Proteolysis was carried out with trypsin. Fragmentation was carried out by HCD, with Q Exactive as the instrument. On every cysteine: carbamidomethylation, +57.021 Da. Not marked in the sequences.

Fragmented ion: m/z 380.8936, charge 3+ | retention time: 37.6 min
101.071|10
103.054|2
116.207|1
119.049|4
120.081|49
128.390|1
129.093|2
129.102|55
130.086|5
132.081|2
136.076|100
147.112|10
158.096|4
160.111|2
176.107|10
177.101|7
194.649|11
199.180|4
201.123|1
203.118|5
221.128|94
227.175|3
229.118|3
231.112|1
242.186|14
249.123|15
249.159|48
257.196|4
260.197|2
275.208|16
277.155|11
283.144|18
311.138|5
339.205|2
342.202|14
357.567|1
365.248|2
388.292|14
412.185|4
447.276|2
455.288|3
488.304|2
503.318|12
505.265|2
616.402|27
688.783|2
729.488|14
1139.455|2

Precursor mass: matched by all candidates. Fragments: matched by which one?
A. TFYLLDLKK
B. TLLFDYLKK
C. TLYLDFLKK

TFYLLDLKK, option A. The b and y ions that match come to 10 for A, 4 for B and 4 for C.

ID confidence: secure
What each peak is: y1 (147.112), y2 (275.208), y3 (388.292), y3(2+) (194.649), y4 (503.318), y5 (616.402), y6 (729.488), y6(2+) (365.248), b2 (249.123), b3 (412.185), y1-18 (129.102), y1-17 (130.086), y2-18 (257.196), b2-18 (231.112), a2 (221.128), LL-28 internal (199.180), LD-28 internal (201.123), LL internal (227.175), LD internal (229.118), LK internal (242.186), YL-28 internal (249.159), YL internal (277.155), FY-28 internal (283.144), FY internal (311.138), LLD internal (342.202), LLDL internal (455.288), YLLD internal (505.265), immonium F (120.081), immonium Y (136.076)